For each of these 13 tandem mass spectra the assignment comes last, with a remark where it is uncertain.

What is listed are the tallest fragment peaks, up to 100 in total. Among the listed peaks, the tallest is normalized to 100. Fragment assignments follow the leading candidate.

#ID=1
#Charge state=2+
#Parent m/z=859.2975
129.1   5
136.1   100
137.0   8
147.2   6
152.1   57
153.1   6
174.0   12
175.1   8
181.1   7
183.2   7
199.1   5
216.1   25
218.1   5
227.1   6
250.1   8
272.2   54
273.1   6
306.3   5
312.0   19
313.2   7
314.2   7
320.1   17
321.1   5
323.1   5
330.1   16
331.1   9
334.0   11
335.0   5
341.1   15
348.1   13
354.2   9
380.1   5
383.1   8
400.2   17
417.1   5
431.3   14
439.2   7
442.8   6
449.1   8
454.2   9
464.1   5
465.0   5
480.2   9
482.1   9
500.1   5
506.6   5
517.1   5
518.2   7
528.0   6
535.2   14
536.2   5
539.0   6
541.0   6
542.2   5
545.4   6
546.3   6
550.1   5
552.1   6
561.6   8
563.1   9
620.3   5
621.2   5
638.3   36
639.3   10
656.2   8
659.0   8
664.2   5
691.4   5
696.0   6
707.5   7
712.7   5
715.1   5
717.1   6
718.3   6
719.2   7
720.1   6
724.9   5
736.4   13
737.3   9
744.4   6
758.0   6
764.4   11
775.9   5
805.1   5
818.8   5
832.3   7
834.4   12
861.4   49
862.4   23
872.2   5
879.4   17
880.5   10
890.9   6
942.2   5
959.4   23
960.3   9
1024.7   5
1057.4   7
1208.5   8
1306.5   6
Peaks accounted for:
imm(Y): 136.1
y1: 175.1
b2-NH3: 199.1
b2: 216.1
y2: 272.2
b3: 331.1
y3-H3PO4: 341.1
b4-H3PO4: 400.2
y3: 439.2
y4-H3PO4: 454.2
b4-H2O or y9-H3PO4++: 480.2
y4-NH3: 535.2
y4-NH3 iso1: 536.2
b5-H3PO4: 563.1
y6-H3PO4: 638.3
y5: 639.3
b7-H3PO4: 717.1
y6: 736.4
y8-H2O: 942.2
y9-H3PO4: 959.4
y8: 960.3
y9: 1057.4
Top hit: SQDS(+79.97)YPGS(+79.97)PSLS(+79.97)PR
Probability correct: 0.98
PTMs: phosphorylation on S4, phosphorylation on S8 and phosphorylation on S12
Error: -1.8 ppm
Organism: Mus musculus
Measured neutral mass: 1716.580 Da

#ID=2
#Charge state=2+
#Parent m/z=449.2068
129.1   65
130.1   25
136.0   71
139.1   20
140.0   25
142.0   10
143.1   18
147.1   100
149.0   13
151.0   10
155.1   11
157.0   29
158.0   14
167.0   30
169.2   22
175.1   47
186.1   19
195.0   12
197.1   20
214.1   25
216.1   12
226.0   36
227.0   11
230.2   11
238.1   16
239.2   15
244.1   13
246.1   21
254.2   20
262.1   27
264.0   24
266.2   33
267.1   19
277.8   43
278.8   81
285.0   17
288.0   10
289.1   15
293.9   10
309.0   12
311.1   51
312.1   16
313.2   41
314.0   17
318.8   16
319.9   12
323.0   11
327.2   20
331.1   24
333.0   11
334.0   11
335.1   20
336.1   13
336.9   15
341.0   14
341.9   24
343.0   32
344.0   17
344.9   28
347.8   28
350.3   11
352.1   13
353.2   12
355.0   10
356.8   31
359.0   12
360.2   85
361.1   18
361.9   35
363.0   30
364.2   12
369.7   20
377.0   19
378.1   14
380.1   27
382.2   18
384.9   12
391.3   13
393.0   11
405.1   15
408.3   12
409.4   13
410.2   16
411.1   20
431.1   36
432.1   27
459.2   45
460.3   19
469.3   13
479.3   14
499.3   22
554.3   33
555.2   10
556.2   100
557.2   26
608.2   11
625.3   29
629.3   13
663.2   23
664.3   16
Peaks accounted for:
y1-H2O: 129.1
y1 or a2: 147.1
b2-H2O: 157.0
b2: 175.1
b3-H3PO4: 244.1
y2: 246.1
y5++: 278.8
y6-H3PO4++: 313.2
b3: 341.9
y7-H3PO4++: 356.8
y3: 360.2
y3 iso1: 361.1
y4: 459.2
y4 iso1: 460.3
b6-H3PO4: 554.3
b6-H3PO4 iso1: 555.2
y5: 556.2
y5 iso1: 557.2
y6-H3PO4: 625.3
Top hit: SSS(+79.97)PVNVK
Probability correct: 0.95
PTMs: phosphorylation on S3
Error: -1.6 ppm
Organism: Mus musculus
Measured neutral mass: 896.399 Da

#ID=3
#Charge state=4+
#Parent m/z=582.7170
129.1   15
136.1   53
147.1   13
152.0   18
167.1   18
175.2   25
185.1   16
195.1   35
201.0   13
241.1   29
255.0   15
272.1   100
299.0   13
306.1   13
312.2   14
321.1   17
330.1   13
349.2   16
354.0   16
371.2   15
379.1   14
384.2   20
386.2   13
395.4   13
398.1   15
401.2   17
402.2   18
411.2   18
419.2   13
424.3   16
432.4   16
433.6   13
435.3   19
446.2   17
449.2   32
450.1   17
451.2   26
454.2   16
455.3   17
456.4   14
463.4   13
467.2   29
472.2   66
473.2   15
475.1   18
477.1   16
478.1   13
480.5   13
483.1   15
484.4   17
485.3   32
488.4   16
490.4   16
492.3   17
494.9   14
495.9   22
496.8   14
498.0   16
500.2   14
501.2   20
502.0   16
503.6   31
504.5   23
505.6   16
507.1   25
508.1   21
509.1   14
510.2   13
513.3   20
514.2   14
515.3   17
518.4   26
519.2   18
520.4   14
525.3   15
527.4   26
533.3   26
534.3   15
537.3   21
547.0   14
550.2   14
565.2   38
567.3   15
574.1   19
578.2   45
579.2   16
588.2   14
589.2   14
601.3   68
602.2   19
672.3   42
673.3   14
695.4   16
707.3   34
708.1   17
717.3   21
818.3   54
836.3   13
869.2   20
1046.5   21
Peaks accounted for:
a2: 167.1
y1: 175.2
b2: 195.1
y2: 272.1
b4: 379.1
y3: 401.2
y4-H2O: 454.2
y4: 472.2
y4 iso1: 473.2
b6: 507.1
b7: 578.2
b7 iso1: 579.2
y5: 601.3
y5 iso1: 602.2
y6: 672.3
y6 iso1: 673.3
b8: 707.3
b8 iso1: 708.1
b9-H2O: 818.3
b9: 836.3
Top hit: GHPSAGAEEEGGS(+79.97)DGS(+79.97)AAEAEPR
Probability correct: 0.99
PTMs: phosphorylation on S13 and phosphorylation on S16
Error: +0.5 ppm
Organism: Mus musculus
Measured neutral mass: 2326.839 Da

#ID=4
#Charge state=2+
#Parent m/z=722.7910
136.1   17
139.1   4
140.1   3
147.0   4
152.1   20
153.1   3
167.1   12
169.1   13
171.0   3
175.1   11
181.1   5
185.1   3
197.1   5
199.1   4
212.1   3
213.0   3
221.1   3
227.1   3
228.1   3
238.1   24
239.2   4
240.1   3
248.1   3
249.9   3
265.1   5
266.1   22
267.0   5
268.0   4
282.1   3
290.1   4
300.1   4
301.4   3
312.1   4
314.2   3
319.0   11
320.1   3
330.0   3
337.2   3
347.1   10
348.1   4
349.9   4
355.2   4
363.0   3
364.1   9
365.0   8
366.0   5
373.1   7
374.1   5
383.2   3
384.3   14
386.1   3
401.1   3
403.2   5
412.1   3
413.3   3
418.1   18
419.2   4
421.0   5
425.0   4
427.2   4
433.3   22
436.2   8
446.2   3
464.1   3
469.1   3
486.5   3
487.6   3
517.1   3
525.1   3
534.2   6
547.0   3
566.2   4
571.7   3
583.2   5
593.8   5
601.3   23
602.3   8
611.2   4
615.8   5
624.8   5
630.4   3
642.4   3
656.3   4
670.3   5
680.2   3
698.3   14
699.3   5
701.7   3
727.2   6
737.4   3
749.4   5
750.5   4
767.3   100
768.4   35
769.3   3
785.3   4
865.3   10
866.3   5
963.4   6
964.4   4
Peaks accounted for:
y1: 175.1
b2-H2O: 199.1
y2: 290.1
b4-H3PO4: 383.2
y3-NH3: 386.1
y3: 403.2
y7++: 433.3
y5: 601.3
y5 iso1: 602.3
y6-H3PO4: 670.3
y7-H3PO4: 767.3
y7: 865.3
y7 iso1: 866.3
y9-H3PO4: 963.4
Top hit: ESS(+79.97)PVPS(+79.97)PTLDR
Probability correct: 0.70
Next best: ES(+79.97)SPVPS(+79.97)PTLDR (0.30)
Too few site-determining ions to place the modification firmly.
Organism: Mus musculus
Measured neutral mass: 1443.567 Da

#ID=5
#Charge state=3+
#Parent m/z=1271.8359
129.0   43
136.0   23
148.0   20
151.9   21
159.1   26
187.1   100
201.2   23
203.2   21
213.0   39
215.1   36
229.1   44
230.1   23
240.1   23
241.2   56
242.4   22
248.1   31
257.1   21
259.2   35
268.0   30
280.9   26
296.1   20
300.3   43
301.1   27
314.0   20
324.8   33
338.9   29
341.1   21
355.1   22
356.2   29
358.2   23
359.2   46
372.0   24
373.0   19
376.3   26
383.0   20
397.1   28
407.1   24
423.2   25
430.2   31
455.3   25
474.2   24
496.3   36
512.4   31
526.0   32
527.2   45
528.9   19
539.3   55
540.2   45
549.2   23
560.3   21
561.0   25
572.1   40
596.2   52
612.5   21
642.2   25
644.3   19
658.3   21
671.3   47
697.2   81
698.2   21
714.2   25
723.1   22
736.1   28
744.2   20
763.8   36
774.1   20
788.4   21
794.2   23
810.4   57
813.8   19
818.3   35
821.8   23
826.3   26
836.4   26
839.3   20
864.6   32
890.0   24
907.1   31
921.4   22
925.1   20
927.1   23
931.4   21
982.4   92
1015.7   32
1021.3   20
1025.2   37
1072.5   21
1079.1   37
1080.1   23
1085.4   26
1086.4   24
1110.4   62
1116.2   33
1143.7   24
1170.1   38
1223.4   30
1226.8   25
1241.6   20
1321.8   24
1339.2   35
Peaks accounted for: none made
Top hit: not identified
Measured neutral mass: 3812.486 Da

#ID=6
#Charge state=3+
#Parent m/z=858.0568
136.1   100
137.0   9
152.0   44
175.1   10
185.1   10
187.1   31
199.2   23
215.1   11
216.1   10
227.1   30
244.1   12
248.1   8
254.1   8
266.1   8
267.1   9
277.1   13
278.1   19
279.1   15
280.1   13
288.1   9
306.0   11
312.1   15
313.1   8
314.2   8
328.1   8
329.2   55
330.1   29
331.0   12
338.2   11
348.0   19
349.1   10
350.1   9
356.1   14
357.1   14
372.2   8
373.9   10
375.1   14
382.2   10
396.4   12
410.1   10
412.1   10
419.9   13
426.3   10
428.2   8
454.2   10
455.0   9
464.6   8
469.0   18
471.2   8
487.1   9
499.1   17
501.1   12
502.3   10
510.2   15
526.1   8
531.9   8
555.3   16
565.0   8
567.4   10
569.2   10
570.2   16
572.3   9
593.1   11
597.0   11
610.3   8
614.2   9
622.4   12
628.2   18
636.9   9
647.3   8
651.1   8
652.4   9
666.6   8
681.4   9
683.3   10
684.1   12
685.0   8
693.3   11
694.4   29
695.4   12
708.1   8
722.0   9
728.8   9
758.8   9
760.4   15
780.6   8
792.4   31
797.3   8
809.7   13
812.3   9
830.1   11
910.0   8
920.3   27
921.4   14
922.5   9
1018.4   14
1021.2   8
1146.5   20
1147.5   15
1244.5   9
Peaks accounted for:
y1: 175.1
a2: 187.1
b2: 215.1
y3: 329.2
y4: 510.2
b7-H2O: 683.3
y7-H3PO4: 694.4
y7: 792.4
y8: 921.4
y8 iso1: 922.5
y9: 1018.4
y11-H3PO4: 1146.5
y11: 1244.5
Top hit: DVSQGTLPSSGAVEPEPEPQGT(+79.97)PGR
Probability correct: 0.99
PTMs: phosphorylation on T22
Error: -0.2 ppm
Organism: Mus musculus
Measured neutral mass: 2571.149 Da

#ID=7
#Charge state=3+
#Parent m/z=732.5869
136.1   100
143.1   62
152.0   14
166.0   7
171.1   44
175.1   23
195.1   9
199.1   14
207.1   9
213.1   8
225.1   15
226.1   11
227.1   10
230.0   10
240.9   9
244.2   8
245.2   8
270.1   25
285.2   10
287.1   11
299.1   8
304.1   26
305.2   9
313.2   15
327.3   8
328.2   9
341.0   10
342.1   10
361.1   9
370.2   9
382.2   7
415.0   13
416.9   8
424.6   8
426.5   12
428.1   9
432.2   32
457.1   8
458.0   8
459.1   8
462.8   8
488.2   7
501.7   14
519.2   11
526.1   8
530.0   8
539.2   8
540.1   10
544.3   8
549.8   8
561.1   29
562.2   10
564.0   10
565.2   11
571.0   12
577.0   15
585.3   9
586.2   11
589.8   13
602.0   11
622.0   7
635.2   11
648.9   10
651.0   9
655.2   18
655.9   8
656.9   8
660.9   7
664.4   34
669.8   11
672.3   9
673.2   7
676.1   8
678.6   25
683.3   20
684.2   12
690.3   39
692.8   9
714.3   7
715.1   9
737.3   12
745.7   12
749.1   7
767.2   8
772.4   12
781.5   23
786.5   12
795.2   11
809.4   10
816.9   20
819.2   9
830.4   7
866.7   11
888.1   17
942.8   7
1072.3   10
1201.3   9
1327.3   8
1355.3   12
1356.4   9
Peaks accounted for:
imm(Y): 136.1
a2: 143.1
b2: 171.1
y1: 175.1
b3: 270.1
y2-NH3: 287.1
y2: 304.1
a4: 313.2
y3: 432.2
b10-H2O++: 539.2
y4: 561.1
y4 iso1: 562.2
y9++: 635.2
y5-H2O: 672.3
y5: 690.3
a7: 714.3
b14-H2O++: 809.4
y6: 819.2
b9-H3PO4: 830.4
Top hit: GLVAAYS(+79.97)GES(+79.97)DS(+79.97)EEEQER
Probability correct: 0.40
Next best: GLVAAY(+79.97)SGES(+79.97)DS(+79.97)EEEQER (0.35); GLVAAY(+79.97)S(+79.97)GESDS(+79.97)EEEQER (0.15); GLVAAY(+79.97)S(+79.97)GES(+79.97)DSEEEQER (0.10)
Too few site-determining ions to place the modification firmly.
Organism: Mus musculus
Measured neutral mass: 2194.739 Da

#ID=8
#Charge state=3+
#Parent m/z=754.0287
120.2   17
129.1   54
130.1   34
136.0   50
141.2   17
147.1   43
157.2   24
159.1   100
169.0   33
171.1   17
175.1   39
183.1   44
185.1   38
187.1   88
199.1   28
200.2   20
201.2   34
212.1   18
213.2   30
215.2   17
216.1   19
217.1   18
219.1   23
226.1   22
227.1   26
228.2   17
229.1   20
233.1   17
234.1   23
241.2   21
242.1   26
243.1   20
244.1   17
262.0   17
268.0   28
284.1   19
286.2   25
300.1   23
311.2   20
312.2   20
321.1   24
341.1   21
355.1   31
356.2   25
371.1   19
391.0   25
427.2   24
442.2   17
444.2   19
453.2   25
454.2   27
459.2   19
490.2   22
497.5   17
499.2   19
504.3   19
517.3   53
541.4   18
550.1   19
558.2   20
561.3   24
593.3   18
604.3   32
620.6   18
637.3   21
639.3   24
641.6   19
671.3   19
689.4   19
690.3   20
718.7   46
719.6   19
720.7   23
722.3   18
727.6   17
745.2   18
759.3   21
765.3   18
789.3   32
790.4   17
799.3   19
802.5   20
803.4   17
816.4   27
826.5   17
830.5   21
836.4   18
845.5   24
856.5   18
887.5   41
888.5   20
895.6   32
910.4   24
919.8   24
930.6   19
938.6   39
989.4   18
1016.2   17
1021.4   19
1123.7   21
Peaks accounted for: none made
Top hit: no peptide assigned
Measured neutral mass: 2259.064 Da

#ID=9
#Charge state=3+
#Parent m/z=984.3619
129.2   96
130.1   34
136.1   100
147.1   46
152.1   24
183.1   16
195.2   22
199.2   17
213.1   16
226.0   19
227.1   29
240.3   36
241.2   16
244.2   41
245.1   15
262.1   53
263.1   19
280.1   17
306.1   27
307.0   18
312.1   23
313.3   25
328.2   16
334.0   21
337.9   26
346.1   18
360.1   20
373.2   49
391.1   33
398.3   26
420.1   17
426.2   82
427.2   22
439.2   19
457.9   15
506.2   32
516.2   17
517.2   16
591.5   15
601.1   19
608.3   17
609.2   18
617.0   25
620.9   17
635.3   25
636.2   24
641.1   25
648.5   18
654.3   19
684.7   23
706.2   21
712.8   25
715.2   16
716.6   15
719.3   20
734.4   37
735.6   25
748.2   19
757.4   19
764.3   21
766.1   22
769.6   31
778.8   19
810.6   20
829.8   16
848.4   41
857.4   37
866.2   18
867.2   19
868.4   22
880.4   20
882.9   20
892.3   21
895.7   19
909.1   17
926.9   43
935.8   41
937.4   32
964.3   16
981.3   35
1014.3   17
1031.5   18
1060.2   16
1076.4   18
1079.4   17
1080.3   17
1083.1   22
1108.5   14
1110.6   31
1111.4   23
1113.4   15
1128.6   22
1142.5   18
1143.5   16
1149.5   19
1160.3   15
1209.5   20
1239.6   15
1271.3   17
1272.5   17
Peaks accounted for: none made
Top hit: no confident match
Measured neutral mass: 2950.064 Da

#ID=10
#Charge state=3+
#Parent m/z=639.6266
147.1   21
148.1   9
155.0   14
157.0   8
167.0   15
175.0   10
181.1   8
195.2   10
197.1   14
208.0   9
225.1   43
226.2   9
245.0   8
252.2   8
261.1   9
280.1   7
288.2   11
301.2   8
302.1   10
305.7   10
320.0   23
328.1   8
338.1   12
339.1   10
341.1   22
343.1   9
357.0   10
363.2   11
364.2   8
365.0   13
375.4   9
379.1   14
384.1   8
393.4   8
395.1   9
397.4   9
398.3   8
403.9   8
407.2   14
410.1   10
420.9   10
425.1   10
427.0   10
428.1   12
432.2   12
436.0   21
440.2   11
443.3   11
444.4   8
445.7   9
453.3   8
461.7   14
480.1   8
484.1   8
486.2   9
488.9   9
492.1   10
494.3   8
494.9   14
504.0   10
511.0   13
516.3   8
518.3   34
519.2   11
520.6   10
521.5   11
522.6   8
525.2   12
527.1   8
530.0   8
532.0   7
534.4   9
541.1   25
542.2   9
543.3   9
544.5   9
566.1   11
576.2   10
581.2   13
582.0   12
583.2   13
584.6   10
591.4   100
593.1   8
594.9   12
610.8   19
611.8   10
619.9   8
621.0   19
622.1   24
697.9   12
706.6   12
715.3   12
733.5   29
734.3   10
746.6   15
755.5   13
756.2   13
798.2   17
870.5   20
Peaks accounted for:
y1: 175.0
a2: 197.1
b2: 225.1
b3: 338.1
y4: 518.3
y4 iso1: 519.2
y6: 733.5
y6 iso1: 734.3
y7: 870.5
Top hit: SHLSPSQT(+79.97)EHSQPFVR
Probability correct: 0.35
Next best: SHLS(+79.97)PSQTEHSQPFVR (0.30); SHLSPS(+79.97)QTEHSQPFVR (0.30)
Too few site-determining ions to place the modification firmly.
Organism: Mus musculus
Measured neutral mass: 1915.858 Da

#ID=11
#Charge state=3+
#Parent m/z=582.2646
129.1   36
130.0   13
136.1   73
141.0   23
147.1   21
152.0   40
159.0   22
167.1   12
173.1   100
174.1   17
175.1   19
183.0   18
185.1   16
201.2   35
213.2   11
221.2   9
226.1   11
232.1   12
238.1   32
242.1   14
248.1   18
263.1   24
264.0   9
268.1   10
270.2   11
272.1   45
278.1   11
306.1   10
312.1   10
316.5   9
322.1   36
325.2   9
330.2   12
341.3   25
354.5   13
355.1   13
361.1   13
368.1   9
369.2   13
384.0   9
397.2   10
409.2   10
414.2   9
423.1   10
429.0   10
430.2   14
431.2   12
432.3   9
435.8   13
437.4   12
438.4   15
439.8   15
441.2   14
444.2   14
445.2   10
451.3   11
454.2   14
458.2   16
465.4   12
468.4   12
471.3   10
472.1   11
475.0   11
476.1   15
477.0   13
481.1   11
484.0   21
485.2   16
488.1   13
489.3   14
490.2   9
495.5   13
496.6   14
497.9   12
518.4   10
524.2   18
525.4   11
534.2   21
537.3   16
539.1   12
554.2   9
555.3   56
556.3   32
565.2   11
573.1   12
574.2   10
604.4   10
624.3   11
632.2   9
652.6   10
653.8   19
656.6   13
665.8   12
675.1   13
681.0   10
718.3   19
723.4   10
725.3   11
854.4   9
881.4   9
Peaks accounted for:
y1-H2O: 129.1
y1: 147.1
a2: 173.1
b2: 201.2
y2: 248.1
y3: 361.1
b3: 368.1
b7++: 397.2
y4: 458.2
y5: 555.3
y6-H3PO4: 624.3
Top hit: TVS(+79.97)PAKEETS(+79.97)PPLTK
Probability correct: 0.75
Next best: TVS(+79.97)PAKEET(+79.97)SPPLTK (0.15); T(+79.97)VSPAKEETS(+79.97)PPLTK (0.05)
Too few site-determining ions to place the modification firmly.
Organism: Mus musculus
Measured neutral mass: 1743.772 Da

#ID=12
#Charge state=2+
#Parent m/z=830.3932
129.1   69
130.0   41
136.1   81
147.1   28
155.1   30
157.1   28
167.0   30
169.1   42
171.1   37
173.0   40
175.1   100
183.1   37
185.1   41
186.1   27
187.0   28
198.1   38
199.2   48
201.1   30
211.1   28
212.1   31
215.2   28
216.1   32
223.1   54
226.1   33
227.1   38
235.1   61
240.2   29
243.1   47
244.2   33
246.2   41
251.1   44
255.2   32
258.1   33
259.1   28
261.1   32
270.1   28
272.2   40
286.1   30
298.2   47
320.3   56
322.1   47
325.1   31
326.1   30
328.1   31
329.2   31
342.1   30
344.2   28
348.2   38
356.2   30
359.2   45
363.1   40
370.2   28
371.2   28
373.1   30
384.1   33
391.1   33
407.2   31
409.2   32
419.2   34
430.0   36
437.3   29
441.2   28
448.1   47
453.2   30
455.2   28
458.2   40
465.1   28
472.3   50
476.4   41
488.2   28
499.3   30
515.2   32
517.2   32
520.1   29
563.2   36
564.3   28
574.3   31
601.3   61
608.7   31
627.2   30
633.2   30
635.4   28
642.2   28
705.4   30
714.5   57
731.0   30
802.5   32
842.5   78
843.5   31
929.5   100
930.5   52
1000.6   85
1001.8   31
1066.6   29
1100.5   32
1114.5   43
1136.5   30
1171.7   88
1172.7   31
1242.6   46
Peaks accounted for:
imm(Y): 136.1
y1-H2O: 157.1
y1: 175.1
a2: 223.1
y2: 246.2
b2: 251.1
y3: 359.2
b4-H3PO4: 391.1
y4-NH3: 455.2
y4: 472.3
y5: 601.3
b7-H3PO4: 633.2
b6-H2O: 642.2
y13++: 705.4
y6: 714.5
y7: 842.5
y7 iso1: 843.5
y8: 929.5
y8 iso1: 930.5
y9: 1000.6
y9 iso1: 1001.8
y10: 1114.5
y11: 1171.7
y11 iso1: 1172.7
y12: 1242.6
Top hit: SYS(+79.97)AGNASQLELLAR
Probability correct: 0.90
Next best: S(+79.97)YSAGNASQLELLAR (0.10)
Too few site-determining ions to place the modification firmly.
PTMs: phosphorylation on S3
Error: +3.2 ppm
Organism: Mus musculus
Measured neutral mass: 1658.772 Da

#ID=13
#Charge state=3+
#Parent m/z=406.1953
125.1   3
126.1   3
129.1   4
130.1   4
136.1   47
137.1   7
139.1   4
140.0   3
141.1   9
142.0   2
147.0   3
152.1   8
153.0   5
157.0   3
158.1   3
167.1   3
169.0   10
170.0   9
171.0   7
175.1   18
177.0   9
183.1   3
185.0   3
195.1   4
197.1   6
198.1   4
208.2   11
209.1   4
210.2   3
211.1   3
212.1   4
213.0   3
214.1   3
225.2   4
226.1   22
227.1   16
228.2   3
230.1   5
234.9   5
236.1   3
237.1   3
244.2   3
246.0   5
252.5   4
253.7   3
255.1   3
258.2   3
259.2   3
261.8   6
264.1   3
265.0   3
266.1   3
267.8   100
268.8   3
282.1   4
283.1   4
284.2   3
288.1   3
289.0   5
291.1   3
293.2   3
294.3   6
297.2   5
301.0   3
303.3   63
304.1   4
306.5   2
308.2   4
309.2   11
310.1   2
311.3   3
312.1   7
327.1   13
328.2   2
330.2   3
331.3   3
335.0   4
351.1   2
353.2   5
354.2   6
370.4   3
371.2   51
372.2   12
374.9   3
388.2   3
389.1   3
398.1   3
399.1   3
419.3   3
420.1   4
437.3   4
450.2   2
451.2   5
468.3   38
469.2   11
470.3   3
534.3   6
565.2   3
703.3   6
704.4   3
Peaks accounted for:
a2: 141.1
b2: 169.0
y1: 175.1
b3: 297.2
y3: 371.2
y3 iso1: 372.2
y4: 468.3
y4 iso1: 469.2
Top hit: APQTS(+79.97)SPPPVR
Probability correct: 0.70
Next best: APQT(+79.97)SSPPPVR (0.15); APQTSS(+79.97)PPPVR (0.15)
Too few site-determining ions to place the modification firmly.
Organism: Mus musculus
Measured neutral mass: 1215.564 Da

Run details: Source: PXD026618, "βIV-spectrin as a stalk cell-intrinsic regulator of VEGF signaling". Species: Mus musculus. MS/MS acquired on Orbitrap Fusion Lumos. MS2 resolution: low (0.5 m/z tolerance).